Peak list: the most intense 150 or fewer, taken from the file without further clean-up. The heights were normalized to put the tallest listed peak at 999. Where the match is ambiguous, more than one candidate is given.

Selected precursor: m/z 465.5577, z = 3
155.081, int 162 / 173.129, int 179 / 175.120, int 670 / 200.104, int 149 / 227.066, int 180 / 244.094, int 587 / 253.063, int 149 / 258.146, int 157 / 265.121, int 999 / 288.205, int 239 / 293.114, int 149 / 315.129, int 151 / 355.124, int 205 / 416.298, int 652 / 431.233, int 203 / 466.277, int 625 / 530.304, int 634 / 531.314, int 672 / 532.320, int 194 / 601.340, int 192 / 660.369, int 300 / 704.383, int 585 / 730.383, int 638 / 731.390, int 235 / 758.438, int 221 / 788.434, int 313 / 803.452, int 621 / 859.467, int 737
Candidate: YEDQAQEDKLR
Confidence: 99%
Elemental formula: C58H91N17O23; Calculated monoisotopic mass: 1393.6474 Da; Mass error: +2.8 ppm; Protein match: HMG box domain-containing protein (THAPSDRAFT_36787, B8CA06); Position in protein: 85-95; Measured neutral mass: 1393.651 Da; Order not fixed by the main ion series: Y1-E2, D3-Q4, E7-D8
Interpreted peaks: [(175.120, "y1"), (288.205, "y2"), (416.298, "y3"), (660.369, "y5"), (788.434, "y6"), (859.467, "y7"), (293.114, "b2"), (265.121, "a2"), (200.104, "internal-QA"), (244.094, "internal-DQ"), (315.129, "internal-DQA")]

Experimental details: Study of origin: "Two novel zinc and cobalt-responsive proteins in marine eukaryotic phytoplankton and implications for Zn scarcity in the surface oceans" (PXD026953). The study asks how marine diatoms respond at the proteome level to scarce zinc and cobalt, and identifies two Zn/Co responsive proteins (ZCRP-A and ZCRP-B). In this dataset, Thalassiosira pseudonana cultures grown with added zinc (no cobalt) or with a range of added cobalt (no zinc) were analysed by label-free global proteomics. Recorded for this sample: organism: Thalassiosira pseudonana; strain: CCMP1335; material: whole cells; treatment: cobalt added (no zinc); time: log phase; medium: EDTA-buffered trace metal seawater medium. Protein cleavage by trypsin. The peptides were measured on Q Exactive.